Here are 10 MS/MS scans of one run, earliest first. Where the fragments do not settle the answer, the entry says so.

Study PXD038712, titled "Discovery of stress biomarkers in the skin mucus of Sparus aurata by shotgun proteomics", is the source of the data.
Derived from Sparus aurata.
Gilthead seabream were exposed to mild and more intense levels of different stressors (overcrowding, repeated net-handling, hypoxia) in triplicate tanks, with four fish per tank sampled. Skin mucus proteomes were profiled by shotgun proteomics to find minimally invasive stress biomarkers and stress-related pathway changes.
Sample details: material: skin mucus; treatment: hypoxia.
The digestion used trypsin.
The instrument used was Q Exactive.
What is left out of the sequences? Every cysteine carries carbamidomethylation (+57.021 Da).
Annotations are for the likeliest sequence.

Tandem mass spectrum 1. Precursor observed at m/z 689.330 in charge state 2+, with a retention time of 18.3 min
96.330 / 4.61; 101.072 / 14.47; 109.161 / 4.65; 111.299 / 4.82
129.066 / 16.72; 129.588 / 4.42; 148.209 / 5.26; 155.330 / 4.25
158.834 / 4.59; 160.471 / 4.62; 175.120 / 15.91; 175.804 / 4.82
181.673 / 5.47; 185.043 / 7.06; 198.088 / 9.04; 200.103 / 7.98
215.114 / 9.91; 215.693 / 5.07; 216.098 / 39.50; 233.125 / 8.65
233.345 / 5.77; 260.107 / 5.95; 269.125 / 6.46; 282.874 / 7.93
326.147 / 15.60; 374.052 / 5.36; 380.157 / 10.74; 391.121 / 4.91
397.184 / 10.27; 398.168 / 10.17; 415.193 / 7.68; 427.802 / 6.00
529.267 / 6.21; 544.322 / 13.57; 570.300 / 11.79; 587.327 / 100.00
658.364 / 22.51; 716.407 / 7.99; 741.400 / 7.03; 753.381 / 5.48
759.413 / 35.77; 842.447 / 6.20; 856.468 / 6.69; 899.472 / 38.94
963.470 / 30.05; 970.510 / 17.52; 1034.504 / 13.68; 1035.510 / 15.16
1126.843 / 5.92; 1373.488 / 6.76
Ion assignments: 101.072 [a2], 129.066 [b2], 175.120 [y1], 198.088 [b3-H2O], 200.103 [internal QA], 216.098 [b3], 326.147 [b4-H2O], 397.184 [b5-H2O], 398.168 [b5-NH3], 415.193 [b5], 570.300 [y5-NH3], 587.327 [y5], 658.364 [y6], 741.400 [y7-H2O], 759.413 [y7], 842.447 [y8-CH4SO], 899.472 [y9-CH4SO], 963.470 [y9], 970.510 [y10-CH4SO], 1034.504 [y10], 1035.510 [y10 13C]
Possible peptides:
- GASQAGM[Oxidation]TAPGTR[Deamidated]R - strong

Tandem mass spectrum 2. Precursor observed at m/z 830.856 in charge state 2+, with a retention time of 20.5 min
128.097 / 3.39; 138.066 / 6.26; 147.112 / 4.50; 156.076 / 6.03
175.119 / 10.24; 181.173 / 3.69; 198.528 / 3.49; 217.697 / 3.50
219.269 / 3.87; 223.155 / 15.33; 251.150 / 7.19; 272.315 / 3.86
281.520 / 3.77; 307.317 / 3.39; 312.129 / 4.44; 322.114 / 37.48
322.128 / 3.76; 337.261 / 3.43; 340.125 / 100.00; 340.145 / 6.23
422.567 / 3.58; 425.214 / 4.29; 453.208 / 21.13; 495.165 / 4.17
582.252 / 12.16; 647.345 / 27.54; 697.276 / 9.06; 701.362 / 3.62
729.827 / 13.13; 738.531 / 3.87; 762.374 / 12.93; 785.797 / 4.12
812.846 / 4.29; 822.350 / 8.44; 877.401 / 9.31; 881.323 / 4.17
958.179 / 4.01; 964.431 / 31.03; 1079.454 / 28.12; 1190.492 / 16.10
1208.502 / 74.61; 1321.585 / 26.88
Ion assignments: 175.119 [y1], 223.155 [internal HI-CO], 251.150 [internal HI], 312.129 [a3], 322.114 [b3-H2O], 340.125 [b3], 425.214 [a4], 453.208 [b4], 582.252 [b5], 647.345 [y7], 697.276 [b6], 729.827 [y14^2+], 762.374 [y8], 877.401 [y9], 881.323 [b8-H2O], 964.431 [y10], 1079.454 [y11], 1190.492 [y12-H2O], 1208.502 [y12], 1321.585 [y13]
Possible peptides:
- SDHIEDSDDSSAAGVR - moderate

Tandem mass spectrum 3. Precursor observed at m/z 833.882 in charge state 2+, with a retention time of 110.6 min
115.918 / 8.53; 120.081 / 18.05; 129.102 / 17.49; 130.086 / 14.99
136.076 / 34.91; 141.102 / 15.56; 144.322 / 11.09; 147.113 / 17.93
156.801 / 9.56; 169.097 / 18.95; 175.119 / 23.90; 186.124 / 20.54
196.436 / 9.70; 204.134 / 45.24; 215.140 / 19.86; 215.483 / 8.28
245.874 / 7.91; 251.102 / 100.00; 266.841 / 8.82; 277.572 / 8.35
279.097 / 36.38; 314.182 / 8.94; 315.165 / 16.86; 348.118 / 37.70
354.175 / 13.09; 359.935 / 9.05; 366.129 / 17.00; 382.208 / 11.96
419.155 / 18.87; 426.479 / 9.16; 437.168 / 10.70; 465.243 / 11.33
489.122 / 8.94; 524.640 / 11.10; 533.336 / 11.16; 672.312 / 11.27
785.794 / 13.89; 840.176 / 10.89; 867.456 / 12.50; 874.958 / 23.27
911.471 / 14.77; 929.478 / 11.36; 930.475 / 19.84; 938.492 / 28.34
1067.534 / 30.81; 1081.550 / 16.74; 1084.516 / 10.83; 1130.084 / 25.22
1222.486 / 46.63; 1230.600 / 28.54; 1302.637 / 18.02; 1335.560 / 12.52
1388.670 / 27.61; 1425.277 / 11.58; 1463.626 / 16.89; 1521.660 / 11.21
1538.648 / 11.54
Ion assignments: 129.102 [y1-H2O], 130.086 [y1-NH3], 136.076 [imm. Y], 147.113 [y1], 186.124 [y2-H2O], 204.134 [y2], 215.140 [internal TI], 251.102 [a2], 279.097 [b2], 314.182 [y3-H2O], 315.165 [y3-NH3], 348.118 [b3-H2O], 366.129 [b3], 419.155 [b4-H2O], 437.168 [b4], 867.456 [y8], 938.492 [y9], 1067.534 [y10], 1222.486 [b11], 1230.600 [y11], 1335.560 [b12], 1388.670 [y13], 1463.626 [b13]
Possible peptides:
- DYSAYEATIADLQGK + a sodium ion in place of a proton (+21.982 Da) (site open) - strong

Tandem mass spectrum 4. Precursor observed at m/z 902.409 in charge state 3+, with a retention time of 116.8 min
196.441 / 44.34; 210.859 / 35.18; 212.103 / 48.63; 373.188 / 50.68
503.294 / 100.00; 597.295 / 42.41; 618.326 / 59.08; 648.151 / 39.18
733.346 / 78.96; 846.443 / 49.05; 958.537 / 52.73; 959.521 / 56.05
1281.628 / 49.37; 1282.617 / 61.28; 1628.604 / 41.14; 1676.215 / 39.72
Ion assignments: 212.103 [b2], 373.188 [internal PFQ], 503.294 [y5], 618.326 [y6], 733.346 [y7], 846.443 [y8], 959.521 [y9], 1282.617 [y11]
Possible peptides:
- NPFQQNMLSM[Oxidation]SECYILDN[Deamidated]GGNKK - weak
- NPFQQNM[Oxidation]LSMSECYILDN[Deamidated]GGNKK - weak
The site of the modification is ambiguous.

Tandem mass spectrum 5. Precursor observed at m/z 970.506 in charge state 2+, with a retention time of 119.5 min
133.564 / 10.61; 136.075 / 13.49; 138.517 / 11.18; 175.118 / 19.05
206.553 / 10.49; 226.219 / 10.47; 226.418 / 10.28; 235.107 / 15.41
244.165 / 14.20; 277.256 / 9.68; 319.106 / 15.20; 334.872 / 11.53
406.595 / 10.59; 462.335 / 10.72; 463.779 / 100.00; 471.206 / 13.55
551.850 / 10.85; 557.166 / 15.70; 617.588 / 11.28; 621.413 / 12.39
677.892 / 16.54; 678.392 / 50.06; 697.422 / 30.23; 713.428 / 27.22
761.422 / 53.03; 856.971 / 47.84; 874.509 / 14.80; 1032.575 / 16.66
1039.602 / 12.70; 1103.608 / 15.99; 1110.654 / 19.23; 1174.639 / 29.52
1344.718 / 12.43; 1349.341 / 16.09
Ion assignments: 136.075 [imm. Y], 235.107 [b2], 319.106 [internal CSA], 697.422 [y7-CH4SO], 761.422 [y7], 874.509 [y8], 1032.575 [y10], 1103.608 [y11], 1110.654 [y12-CH4SO], 1174.639 [y12]
Possible peptides:
- YAICSAVAASAIPALVM[Oxidation]SK isolated at M+1 - strong

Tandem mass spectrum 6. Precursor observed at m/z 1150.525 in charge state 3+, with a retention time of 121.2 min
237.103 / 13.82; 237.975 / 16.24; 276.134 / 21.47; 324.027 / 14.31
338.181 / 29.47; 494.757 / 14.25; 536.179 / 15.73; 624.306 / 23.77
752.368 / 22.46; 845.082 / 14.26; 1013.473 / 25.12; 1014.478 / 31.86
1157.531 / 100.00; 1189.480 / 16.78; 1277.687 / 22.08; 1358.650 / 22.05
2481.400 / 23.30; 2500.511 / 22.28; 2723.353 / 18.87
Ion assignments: 276.134 [b2], 338.181 [y2], 624.306 [y6], 752.368 [y7], 1013.473 [y9], 1014.478 [y9 13C], 1157.531 [y11]
Possible peptides:
- FQETNQSLTEMDNSYFLSRGSFNQGSAAYR isolated at M+1 - weak
- FQETNQSLTEMDNSYFLSRGSFN[Deamidated]QGSAAYR - very weak
The 1 Da shift has two readings: isotope or deamidation.

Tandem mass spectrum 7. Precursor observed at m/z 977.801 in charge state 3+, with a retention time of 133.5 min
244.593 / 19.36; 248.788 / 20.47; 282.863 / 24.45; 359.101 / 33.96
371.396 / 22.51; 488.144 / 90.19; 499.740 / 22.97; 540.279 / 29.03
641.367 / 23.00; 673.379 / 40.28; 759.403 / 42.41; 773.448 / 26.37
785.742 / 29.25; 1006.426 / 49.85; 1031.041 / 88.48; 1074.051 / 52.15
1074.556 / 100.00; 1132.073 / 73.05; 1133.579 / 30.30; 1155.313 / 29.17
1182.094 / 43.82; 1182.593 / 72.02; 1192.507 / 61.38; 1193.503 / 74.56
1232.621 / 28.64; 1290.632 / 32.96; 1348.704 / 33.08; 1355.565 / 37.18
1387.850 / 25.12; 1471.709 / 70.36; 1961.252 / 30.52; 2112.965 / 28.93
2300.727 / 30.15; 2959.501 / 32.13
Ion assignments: 540.279 [y8^2+], 1031.041 [y18^2+], 1074.556 [y19^2+], 1132.073 [y20^2+], 1182.593 [y21^2+], 1290.632 [y23^2+]
Possible peptides:
- TSYDTTDSGGN[Deamidated]AVVLQLEERDEVYLR - very weak
- TSYDTTDSGGNAVVLQ[Deamidated]LEERDEVYLR - very weak
The site of the modification is ambiguous.

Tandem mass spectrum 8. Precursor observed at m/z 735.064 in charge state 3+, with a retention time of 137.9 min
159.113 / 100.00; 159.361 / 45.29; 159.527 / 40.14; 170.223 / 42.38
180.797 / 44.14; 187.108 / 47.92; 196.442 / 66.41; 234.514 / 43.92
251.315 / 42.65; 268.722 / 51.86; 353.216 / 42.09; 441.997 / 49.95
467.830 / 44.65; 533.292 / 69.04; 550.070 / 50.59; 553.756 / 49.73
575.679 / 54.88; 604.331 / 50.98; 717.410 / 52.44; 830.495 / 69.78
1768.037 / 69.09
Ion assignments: 159.113 [a2], 187.108 [b2], 533.292 [y5], 604.331 [y6], 717.410 [y7], 830.495 [y8]
Possible peptides:
- SVATSN[Deamidated]RMQQVGILLAGTLDK - weak
- SVATSNRMQQ[Deamidated]VGILLAGTLDK - very weak
- SVATSNRMQ[Deamidated]QVGILLAGTLDK - very weak

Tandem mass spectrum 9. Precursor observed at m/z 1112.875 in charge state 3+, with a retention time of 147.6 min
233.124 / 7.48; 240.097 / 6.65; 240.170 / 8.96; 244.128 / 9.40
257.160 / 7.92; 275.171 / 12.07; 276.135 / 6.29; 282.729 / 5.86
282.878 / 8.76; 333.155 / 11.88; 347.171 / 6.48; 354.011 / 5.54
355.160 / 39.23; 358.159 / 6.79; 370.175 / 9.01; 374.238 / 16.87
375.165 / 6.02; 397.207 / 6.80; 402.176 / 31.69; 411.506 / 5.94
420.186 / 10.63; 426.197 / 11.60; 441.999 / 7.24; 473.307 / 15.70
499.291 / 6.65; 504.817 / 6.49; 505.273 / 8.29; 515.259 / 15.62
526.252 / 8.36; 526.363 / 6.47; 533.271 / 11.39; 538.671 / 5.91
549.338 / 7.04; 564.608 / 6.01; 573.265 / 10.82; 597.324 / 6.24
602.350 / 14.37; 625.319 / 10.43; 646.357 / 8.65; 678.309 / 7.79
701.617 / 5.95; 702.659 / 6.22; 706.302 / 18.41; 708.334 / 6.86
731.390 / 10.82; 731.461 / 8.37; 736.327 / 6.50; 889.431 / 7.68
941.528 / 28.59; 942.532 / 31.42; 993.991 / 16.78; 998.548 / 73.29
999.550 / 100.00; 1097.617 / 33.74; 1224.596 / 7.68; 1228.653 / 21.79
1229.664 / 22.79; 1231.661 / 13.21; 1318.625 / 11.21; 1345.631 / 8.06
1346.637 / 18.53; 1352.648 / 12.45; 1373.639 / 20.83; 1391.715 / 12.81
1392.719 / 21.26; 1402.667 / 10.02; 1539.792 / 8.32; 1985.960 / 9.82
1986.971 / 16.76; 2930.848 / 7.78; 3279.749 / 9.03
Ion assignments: 257.160 [y2-H2O], 275.171 [y2], 333.155 [b3], 347.171 [internal QAF], 358.159 [internal EEV], 374.238 [y3], 397.207 [internal DALP], 402.176 [b4-H2O], 420.186 [b4], 473.307 [y4], 505.273 [a5], 515.259 [b5-H2O], 533.271 [b5], 602.350 [y5], 646.357 [b6], 731.390 [y6], 889.431 [b9], 941.528 [y8], 942.532 [y8 13C], 998.548 [y9], 1097.617 [y10], 1224.596 [y21^2+], 1228.653 [y11], 1229.664 [y11 13C], 1391.715 [y12], 1392.719 [y12 13C], 1402.667 [y25^2+], 1985.960 [y17], 1986.971 [y17 13C]
Possible peptides:
- GFQSILGGEYDALPEQAFYMVGPIEEVVQK + a sodium ion in place of a proton (+21.982 Da) (site open) - strong

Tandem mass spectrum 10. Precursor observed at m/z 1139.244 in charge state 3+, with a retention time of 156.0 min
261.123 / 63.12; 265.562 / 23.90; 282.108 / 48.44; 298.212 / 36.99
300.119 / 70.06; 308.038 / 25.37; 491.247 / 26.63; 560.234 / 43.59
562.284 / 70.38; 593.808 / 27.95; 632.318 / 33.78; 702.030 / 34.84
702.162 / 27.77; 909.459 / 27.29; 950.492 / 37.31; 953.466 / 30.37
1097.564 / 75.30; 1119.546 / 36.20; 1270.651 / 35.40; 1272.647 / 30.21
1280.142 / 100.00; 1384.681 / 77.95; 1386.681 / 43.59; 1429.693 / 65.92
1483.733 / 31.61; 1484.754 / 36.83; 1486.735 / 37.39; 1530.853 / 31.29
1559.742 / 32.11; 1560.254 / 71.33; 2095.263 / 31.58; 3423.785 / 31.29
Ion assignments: 282.108 [internal PSD-H2O], 298.212 [b3], 300.119 [internal PSD], 491.247 [y5], 560.234 [internal PYPSD], 562.284 [y6], 950.492 [y9], 1097.564 [y10], 1280.142 [y24^2+], 1384.681 [y13], 1429.693 [y27^2+], 1483.733 [y14], 1559.742 [y29^2+], 1560.254 [y29^2+ 13C]
Possible peptides:
- LLAPYPSDPALATLVDSWVDTAFFQLAEGSAK plus a sodium ion in place of a proton (+21.982 Da), site not determined - weak